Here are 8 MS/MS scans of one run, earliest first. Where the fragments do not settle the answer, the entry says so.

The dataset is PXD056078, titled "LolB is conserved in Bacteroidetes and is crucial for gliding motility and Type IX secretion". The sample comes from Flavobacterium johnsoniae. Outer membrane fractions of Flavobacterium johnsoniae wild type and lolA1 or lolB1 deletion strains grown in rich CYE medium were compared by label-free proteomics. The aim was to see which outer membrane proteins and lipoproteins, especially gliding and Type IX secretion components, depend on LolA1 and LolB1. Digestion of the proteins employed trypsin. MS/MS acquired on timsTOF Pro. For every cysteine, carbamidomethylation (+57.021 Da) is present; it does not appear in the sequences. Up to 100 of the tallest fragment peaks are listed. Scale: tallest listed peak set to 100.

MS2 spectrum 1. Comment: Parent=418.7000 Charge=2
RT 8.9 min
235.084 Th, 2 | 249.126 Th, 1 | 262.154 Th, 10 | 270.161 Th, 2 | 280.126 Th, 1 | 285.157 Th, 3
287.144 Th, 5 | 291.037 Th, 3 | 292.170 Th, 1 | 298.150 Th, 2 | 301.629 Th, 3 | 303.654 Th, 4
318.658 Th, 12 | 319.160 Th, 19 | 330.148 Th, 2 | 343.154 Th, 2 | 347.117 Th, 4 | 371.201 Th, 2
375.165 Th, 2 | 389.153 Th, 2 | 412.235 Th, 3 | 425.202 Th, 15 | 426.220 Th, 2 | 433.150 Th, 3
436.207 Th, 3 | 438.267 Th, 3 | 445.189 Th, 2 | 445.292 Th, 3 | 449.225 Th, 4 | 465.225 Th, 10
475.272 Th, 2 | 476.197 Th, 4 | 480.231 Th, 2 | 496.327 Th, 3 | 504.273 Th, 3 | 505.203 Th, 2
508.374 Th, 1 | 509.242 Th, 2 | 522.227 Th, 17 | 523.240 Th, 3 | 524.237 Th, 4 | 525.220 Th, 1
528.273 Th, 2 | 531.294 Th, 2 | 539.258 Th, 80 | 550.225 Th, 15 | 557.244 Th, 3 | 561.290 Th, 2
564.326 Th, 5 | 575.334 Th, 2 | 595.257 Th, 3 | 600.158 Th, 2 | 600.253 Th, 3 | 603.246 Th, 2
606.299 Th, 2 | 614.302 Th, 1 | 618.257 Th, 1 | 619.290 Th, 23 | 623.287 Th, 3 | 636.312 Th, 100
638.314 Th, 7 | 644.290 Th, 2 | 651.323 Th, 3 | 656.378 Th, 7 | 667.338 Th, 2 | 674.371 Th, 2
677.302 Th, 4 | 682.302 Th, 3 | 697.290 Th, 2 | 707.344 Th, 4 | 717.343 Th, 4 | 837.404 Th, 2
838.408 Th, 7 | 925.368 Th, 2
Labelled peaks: 262.154 y2, 539.258 y4, 636.312 y5, 318.658 y5++, 707.344 y6, 522.227 y4-NH3, 619.290 y5-NH3, 280.126 b3-H2O, 557.244 b5-H2O, 375.165 int PNY
First choice: EAPNYSR
Confidence: tentative, 55%

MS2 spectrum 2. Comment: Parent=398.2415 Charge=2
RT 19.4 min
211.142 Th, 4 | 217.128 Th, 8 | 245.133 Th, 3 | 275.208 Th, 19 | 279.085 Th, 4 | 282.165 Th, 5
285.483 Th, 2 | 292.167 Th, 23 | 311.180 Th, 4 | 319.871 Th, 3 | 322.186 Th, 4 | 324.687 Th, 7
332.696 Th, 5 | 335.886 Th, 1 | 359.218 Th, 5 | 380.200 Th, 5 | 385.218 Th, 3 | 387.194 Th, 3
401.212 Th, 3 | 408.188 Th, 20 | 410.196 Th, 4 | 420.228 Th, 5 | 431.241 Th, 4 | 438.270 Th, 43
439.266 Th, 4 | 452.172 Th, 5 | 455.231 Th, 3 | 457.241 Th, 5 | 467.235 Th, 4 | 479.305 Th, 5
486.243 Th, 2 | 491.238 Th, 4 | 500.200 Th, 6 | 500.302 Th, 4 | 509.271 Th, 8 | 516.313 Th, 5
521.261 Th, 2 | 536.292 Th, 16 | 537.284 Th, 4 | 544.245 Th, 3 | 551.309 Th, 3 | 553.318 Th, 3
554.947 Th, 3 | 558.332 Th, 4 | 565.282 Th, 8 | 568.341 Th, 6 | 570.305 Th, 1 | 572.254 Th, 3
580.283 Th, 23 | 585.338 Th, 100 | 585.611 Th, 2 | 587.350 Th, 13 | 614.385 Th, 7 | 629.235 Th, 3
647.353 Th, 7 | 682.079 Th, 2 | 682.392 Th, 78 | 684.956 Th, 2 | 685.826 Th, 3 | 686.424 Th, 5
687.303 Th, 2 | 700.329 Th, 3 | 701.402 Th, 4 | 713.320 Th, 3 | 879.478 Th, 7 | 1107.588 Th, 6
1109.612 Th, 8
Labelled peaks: none made
First choice: unknown

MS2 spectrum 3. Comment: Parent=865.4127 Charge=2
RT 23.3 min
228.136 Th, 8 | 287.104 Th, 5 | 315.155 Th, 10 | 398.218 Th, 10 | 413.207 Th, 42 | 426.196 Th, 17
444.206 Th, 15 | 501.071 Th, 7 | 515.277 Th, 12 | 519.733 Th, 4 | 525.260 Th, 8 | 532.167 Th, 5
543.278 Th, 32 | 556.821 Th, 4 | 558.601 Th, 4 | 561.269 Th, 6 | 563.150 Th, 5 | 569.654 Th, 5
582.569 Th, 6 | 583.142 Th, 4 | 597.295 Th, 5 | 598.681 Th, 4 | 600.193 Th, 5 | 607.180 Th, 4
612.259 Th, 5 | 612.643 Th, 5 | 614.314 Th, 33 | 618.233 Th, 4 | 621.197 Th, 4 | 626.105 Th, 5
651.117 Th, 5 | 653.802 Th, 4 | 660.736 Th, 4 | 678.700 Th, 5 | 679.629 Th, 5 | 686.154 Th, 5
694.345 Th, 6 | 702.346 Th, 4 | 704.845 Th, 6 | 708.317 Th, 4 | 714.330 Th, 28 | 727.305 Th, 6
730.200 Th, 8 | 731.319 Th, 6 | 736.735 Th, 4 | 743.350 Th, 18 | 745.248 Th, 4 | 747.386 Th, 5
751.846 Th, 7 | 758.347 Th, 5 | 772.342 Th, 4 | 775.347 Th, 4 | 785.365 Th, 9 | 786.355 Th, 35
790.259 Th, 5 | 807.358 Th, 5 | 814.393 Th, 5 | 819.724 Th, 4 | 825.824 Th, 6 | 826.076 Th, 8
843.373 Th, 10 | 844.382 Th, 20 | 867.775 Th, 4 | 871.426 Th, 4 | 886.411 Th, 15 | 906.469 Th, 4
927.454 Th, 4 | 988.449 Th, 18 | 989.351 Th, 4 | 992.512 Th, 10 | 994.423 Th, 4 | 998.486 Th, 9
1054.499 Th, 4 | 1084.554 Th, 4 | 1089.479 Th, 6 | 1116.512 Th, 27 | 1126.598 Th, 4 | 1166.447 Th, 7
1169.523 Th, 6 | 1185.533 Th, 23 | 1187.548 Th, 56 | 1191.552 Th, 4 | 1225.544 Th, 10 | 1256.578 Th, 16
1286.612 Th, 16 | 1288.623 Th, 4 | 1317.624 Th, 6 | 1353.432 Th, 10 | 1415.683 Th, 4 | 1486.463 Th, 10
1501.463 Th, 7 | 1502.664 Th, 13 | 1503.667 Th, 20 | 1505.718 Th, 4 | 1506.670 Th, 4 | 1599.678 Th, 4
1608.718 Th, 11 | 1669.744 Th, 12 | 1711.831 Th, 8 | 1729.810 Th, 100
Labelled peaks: none made
First choice: not identified

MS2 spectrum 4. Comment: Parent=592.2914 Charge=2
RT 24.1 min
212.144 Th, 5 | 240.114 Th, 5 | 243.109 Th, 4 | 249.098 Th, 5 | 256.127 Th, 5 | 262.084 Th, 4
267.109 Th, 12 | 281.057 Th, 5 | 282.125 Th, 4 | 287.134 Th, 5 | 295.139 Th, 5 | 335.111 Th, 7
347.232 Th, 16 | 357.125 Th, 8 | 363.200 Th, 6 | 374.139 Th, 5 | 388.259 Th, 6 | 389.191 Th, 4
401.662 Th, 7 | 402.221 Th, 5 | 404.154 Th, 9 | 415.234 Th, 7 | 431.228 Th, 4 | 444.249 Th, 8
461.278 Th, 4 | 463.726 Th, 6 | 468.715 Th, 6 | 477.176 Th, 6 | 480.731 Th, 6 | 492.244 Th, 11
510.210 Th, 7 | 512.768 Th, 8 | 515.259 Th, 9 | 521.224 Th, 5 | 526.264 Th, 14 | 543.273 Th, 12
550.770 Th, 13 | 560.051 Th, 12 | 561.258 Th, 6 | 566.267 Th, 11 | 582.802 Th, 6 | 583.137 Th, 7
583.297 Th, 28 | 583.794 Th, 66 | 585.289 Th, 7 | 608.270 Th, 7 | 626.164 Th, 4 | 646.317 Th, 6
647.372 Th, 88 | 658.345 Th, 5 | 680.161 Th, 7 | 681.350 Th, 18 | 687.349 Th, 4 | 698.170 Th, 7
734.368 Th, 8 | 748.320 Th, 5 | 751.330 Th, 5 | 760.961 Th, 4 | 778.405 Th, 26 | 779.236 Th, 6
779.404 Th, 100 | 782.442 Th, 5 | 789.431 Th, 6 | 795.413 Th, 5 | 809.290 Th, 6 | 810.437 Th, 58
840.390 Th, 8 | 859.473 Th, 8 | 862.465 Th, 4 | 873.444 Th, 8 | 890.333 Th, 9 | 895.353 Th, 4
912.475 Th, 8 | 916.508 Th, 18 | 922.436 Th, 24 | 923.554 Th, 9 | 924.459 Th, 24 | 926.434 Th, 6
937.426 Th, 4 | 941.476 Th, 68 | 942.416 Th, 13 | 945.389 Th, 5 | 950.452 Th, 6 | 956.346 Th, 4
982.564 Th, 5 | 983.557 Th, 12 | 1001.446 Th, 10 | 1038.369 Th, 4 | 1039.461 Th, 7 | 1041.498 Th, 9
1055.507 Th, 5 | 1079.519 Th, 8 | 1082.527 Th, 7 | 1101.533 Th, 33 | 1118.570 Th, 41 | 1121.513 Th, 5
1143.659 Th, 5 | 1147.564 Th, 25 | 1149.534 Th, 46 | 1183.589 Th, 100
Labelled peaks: none made
First choice: no confident match

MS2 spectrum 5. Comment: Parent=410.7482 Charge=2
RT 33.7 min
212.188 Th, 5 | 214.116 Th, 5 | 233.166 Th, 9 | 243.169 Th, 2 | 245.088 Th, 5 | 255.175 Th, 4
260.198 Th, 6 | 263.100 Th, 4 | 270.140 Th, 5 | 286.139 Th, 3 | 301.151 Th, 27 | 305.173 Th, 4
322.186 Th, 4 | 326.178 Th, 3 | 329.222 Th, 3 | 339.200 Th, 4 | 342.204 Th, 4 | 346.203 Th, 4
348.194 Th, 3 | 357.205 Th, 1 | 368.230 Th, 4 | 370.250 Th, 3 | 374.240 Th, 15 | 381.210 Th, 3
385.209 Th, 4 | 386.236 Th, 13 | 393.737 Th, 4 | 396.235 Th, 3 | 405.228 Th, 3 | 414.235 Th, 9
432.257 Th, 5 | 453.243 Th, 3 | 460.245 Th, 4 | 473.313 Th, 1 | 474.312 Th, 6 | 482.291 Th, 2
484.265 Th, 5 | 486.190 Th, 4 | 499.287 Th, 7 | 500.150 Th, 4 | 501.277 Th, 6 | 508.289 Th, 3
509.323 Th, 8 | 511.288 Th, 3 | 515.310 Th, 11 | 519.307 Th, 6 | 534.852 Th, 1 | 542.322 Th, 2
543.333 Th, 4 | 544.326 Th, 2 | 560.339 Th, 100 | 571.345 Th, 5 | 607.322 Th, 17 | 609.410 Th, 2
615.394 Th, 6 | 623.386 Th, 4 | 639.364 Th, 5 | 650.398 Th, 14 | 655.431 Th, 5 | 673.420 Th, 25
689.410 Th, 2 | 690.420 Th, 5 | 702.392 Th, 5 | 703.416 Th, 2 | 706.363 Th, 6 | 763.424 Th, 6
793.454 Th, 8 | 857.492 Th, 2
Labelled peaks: 260.198 y2, 374.240 y3, 473.313 y4, 560.339 y5, 673.420 y6, 348.194 b3, 243.169 y2-NH3, 542.322 y5-H2O, 233.166 a2, 301.151 int SVN, 414.235 int LSVN
First choice: FLSVNLK
Confidence: leaning, 80%

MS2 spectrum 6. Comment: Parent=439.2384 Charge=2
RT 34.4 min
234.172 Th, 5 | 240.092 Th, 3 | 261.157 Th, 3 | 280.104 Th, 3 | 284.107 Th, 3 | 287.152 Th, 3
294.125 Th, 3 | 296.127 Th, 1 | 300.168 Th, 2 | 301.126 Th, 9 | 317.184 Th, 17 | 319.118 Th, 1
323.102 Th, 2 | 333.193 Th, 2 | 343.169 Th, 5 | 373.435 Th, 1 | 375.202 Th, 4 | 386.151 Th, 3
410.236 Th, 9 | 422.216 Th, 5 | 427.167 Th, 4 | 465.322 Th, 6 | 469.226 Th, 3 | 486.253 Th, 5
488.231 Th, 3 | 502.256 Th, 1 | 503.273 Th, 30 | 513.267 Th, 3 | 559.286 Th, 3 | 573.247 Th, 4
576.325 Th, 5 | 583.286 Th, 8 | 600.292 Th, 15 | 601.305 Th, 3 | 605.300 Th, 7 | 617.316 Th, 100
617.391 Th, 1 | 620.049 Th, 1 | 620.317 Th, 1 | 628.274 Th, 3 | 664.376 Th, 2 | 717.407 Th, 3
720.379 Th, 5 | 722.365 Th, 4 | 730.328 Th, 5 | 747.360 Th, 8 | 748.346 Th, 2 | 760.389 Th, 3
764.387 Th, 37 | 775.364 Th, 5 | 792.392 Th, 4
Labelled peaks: 503.273 y4, 617.316 y5, 764.387 y6, 261.157 b2, 375.202 b3, 300.168 y3-NH3, 486.253 y4-NH3, 600.292 y5-NH3, 747.360 y6-NH3
First choice: LFNWAAR
Confidence: doubtful, 30%

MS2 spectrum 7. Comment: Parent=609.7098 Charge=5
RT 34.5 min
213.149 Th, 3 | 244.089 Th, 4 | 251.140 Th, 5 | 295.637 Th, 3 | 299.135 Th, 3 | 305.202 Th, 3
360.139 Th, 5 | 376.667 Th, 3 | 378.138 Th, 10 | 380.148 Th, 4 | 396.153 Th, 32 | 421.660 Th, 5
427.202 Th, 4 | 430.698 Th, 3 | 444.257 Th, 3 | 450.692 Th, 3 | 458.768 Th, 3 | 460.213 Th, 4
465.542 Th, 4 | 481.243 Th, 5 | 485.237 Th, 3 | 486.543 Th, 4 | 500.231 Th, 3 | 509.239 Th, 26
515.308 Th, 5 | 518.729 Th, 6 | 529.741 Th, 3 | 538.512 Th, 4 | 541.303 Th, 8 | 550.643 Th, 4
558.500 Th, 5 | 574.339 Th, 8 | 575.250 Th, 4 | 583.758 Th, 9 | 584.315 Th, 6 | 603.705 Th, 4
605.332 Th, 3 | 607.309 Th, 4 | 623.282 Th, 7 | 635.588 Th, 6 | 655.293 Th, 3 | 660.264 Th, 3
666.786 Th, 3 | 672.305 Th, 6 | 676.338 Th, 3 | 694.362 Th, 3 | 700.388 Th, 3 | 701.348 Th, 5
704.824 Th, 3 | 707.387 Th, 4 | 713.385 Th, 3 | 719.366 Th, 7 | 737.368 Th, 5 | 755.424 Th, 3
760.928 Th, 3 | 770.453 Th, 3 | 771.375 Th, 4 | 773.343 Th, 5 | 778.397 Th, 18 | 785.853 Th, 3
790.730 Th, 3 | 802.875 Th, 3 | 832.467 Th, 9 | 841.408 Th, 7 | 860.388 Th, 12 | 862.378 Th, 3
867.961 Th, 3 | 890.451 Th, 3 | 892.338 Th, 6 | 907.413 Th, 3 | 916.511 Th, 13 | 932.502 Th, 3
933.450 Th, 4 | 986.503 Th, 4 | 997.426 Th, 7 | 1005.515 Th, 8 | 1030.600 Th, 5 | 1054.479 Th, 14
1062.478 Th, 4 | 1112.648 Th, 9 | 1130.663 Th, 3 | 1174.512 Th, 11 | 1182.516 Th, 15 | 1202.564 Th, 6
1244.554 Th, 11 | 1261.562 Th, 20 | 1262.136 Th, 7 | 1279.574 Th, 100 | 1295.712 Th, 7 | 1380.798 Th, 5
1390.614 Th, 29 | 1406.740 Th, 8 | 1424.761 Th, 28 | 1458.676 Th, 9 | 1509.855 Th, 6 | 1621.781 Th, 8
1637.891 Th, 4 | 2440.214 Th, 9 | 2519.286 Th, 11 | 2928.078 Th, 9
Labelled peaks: none made
First choice: none found

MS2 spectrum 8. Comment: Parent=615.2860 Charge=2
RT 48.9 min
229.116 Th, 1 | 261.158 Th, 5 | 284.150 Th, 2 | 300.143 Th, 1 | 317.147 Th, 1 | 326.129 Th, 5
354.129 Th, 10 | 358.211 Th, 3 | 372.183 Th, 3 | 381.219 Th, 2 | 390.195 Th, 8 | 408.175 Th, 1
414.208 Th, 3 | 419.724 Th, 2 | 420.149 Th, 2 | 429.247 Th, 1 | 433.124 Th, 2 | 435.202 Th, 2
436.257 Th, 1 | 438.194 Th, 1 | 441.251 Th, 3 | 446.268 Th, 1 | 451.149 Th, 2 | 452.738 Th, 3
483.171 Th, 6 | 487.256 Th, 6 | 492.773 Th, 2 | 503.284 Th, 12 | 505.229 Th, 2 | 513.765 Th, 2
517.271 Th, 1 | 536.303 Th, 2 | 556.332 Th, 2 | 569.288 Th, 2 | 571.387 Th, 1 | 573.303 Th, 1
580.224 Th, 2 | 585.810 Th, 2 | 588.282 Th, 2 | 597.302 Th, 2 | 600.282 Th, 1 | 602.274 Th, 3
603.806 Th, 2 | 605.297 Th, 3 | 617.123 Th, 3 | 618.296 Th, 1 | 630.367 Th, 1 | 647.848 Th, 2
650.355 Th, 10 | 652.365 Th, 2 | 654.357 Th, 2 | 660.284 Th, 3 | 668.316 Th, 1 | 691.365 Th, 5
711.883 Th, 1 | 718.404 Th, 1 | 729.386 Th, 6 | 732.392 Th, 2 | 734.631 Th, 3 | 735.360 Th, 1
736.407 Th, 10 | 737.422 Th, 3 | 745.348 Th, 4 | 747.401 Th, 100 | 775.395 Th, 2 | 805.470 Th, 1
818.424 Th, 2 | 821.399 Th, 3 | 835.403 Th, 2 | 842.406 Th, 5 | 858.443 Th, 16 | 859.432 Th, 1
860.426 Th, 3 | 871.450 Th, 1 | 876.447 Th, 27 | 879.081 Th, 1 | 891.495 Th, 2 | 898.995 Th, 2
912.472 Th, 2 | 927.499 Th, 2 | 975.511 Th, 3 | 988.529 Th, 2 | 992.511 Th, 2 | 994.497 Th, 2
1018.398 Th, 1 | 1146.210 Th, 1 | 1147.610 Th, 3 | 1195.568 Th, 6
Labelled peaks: 261.158 y2, 390.195 y3, 503.284 y4, 747.401 y6, 876.447 y7, 372.183 y3-H2O, 729.386 y6-H2O, 858.443 y7-H2O, 859.432 y7-NH3, 487.256 int ELML
First choice: [Gln->pyro-Glu]-QNQELMLENK
Confidence: doubtful, 35%